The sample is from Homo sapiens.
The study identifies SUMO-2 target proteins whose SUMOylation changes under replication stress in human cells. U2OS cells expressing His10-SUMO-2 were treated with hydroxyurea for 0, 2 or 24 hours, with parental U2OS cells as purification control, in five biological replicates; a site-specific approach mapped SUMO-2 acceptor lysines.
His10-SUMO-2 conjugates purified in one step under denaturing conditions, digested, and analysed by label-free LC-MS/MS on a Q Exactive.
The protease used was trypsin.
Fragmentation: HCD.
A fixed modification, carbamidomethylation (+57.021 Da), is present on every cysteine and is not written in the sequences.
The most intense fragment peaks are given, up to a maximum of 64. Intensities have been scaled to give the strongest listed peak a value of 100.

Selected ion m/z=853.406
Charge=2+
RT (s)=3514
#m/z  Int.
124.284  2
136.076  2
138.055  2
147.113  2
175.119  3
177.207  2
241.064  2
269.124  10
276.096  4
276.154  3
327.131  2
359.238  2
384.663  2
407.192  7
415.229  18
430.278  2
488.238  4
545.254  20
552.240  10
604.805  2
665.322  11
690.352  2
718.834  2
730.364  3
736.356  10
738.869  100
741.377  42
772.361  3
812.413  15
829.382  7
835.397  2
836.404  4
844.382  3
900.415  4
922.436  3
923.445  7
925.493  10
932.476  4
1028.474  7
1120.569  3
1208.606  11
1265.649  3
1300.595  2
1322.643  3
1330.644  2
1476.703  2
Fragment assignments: y1 147.11; y2 276.15; y4 488.24; y5 545.25; y7 741.38; y8 812.41; y9 925.49; y12 1208.61; y12++ 604.81; y13 1265.65; y14 1322.64; y15++ 690.35; y16++ 738.87; b3 327.13; y16-NH3++ 730.36; internal PGGG 269.12
Leading candidate: (+43.01)-GEPGGGPGELAPVGPDEK (confidence 0.99)
Elemental formula: C72H112N20O28
Bonds covered: 12 of 17
Protein's organism: Homo sapiens